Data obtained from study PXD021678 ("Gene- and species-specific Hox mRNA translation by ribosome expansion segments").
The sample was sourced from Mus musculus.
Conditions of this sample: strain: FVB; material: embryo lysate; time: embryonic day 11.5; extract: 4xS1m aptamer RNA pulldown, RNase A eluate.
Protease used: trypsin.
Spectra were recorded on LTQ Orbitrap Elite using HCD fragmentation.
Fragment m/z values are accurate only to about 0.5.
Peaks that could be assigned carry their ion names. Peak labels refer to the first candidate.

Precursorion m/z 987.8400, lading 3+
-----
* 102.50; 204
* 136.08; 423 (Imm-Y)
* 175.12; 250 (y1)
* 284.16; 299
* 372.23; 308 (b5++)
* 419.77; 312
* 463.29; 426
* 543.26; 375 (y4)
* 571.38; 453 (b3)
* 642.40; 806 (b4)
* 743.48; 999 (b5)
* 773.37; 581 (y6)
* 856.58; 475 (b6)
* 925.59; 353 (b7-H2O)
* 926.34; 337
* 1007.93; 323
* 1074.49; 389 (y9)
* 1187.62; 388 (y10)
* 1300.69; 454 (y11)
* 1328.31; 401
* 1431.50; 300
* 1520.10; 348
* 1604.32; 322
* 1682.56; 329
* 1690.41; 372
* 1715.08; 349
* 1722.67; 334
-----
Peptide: (tmt)-DILATISEVVYIDLLEGDTEC(cam)HAR
Confidence: fairly confident
Could also be: none
Precursor mass error: -0.8 ppm
Intensity explained: 57%
Bonds covered: 10 of 23
From protein: La-related protein 7 (Larp7, Q05CL8)
Residues: 461-484
Species: Mus musculus
Observed mass: 2960.498 Da